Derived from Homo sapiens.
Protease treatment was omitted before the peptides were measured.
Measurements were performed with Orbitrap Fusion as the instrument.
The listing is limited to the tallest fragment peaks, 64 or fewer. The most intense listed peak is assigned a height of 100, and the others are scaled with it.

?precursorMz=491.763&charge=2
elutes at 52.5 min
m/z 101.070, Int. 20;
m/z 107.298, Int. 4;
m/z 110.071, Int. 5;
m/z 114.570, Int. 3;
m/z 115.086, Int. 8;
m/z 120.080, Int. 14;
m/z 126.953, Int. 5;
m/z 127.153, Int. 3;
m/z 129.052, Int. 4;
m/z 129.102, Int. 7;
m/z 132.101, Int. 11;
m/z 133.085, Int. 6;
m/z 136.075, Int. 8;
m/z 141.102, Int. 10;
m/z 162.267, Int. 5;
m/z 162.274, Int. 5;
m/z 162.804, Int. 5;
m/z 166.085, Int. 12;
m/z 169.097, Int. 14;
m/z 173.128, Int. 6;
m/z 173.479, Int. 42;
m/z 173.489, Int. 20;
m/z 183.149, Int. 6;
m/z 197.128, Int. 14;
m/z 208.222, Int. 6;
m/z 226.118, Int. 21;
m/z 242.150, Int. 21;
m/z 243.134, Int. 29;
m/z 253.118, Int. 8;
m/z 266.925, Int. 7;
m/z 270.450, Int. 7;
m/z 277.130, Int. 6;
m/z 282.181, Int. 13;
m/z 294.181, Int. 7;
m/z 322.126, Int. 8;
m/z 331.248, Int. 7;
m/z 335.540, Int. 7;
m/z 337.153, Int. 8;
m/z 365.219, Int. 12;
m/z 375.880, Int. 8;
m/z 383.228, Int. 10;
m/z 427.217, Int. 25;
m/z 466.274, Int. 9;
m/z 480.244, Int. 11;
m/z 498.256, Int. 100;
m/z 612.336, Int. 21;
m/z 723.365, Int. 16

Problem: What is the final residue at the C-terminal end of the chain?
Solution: The residue is leucine or isoleucine (L/I).

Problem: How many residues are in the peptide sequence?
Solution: Length: 9 residues.

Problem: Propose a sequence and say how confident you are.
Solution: APITDPQQL
Confidence: 0.98
Alternative assignments: none close

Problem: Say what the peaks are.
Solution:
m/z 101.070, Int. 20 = imm Q;
m/z 107.298, Int. 4 = none;
m/z 110.071, Int. 5 = none;
m/z 114.570, Int. 3 = none;
m/z 115.086, Int. 8 = none;
m/z 120.080, Int. 14 = none;
m/z 126.953, Int. 5 = none;
m/z 127.153, Int. 3 = none;
m/z 129.052, Int. 4 = none;
m/z 129.102, Int. 7 = none;
m/z 132.101, Int. 11 = y_1;
m/z 133.085, Int. 6 = none;
m/z 136.075, Int. 8 = none;
m/z 141.102, Int. 10 = a_2;
m/z 162.267, Int. 5 = none;
m/z 162.274, Int. 5 = none;
m/z 162.804, Int. 5 = none;
m/z 166.085, Int. 12 = none;
m/z 169.097, Int. 14 = b_2;
m/z 173.128, Int. 6 = none;
m/z 173.479, Int. 42 = none;
m/z 173.489, Int. 20 = none;
m/z 183.149, Int. 6 = none;
m/z 197.128, Int. 14 = none;
m/z 208.222, Int. 6 = none;
m/z 226.118, Int. 21 = none;
m/z 242.150, Int. 21 = y_2-H2O;
m/z 243.134, Int. 29 = y_2-NH3;
m/z 253.118, Int. 8 = none;
m/z 266.925, Int. 7 = none;
m/z 270.450, Int. 7 = none;
m/z 277.130, Int. 6 = none;
m/z 282.181, Int. 13 = b_3;
m/z 294.181, Int. 7 = none;
m/z 322.126, Int. 8 = none;
m/z 331.248, Int. 7 = none;
m/z 335.540, Int. 7 = none;
m/z 337.153, Int. 8 = none;
m/z 365.219, Int. 12 = b_4-H2O;
m/z 375.880, Int. 8 = none;
m/z 383.228, Int. 10 = b_4;
m/z 427.217, Int. 25 = PITD internal;
m/z 466.274, Int. 9 = none;
m/z 480.244, Int. 11 = b_5-H2O;
m/z 498.256, Int. 100 = b_5;
m/z 612.336, Int. 21 = none;
m/z 723.365, Int. 16 = b_7

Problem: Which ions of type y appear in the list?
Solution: y1.